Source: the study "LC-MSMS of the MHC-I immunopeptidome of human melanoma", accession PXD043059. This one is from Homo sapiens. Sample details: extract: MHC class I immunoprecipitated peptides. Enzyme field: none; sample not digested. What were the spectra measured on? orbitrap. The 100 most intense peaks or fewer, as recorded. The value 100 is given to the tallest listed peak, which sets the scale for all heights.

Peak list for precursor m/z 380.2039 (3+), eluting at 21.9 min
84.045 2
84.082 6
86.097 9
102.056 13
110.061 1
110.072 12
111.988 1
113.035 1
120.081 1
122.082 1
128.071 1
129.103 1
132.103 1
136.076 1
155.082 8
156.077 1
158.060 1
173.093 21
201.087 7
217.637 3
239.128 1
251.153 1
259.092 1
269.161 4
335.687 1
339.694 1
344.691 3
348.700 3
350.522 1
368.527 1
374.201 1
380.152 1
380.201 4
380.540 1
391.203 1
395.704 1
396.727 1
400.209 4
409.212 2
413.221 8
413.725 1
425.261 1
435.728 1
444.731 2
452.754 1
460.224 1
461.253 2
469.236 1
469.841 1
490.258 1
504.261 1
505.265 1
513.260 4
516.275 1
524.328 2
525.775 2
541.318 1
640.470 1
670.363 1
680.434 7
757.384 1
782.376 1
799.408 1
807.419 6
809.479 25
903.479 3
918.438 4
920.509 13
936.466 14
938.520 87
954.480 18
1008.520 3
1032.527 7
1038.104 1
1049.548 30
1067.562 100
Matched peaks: 132.10 (y1) | 269.16 (y2) | 425.26 (y3) | 524.33 (y4) | 680.43 (y5) | 809.48 (y6) | 938.52 (y7) | 1067.56 (y8) | 201.09 (b2) | 435.73 (b7++) | 504.26 (b8++) | 251.15 (y2-H2O) | 396.73 (y6-NH3++) | 920.51 (y7-H2O) | 461.25 (y7-NH3++) | 1049.55 (y8-H2O) | 525.78 (y8-NH3++) | 173.09 (a2) | 374.20 (parent-H2O+++) | 259.09 (EE internal) | 84.05 (immonium E-H2O) | 86.10 (immonium L/I) | 102.06 (immonium E) | 110.07 (immonium H)
Leading candidate: AEEERVRHL, probability 0.99
PTMs: none
Elemental formula: C47H79N17O16
Calculated monoisotopic mass: 1137.5891 Da
Explained intensity: 73%
Cleavages seen: 8 of 8
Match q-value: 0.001
From protein: Synaptotagmin-like protein 2 (SYTL2, Q9HCH5)
Position in protein: 28-36
Stretches of unproven order: none